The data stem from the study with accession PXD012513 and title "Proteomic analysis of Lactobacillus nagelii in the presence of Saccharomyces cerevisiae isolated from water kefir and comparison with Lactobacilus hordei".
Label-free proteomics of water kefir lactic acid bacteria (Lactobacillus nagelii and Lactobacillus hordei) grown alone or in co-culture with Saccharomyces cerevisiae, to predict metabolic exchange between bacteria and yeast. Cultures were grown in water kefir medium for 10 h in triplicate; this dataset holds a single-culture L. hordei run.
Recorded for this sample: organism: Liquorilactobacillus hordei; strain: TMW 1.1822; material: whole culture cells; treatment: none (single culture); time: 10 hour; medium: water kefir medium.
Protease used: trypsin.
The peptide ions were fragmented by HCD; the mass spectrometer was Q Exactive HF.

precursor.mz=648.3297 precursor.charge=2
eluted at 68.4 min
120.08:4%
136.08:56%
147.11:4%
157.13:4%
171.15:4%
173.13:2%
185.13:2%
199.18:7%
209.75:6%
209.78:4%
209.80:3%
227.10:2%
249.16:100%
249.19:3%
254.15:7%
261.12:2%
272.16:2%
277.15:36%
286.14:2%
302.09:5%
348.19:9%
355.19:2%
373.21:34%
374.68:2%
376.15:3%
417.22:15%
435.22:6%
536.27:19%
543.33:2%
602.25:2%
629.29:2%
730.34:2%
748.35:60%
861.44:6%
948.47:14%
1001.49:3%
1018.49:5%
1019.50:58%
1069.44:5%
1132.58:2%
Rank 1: YIASIPDYPEK
Confidence in the match: 99%
Modifications: none; Elemental formula: C61H90N12O19; Theoretical neutral mass: 1294.6445 Da; Share of listed intensity explained: 89%; Bonds covered: 8 of 10; Protein match: Adenine phosphoribosyltransferase (apt, A0A3Q8CCK5); Taxon: Liquorilactobacillus hordei
Peak annotations: 249.16 a2, 748.35 y6, 1019.50 y9, 136.08 imm Y, 277.15 b2, 373.21 y3, 536.27 y4, 417.22 b4-H2O, 948.47 y8, 348.19 b3, 254.15 IAS-H2O internal, 435.22 b4, 861.44 y7, 147.11 y1, 157.13 IA-CO internal, 376.15 PDY internal, 1001.49 y9-H2O, 730.34 y6-H2O, 1132.58 y10, 355.19 y3-H2O, 374.68 y6++, 227.10 PE internal, 261.12 YP internal, 185.13 IA internal, 272.16 IAS internal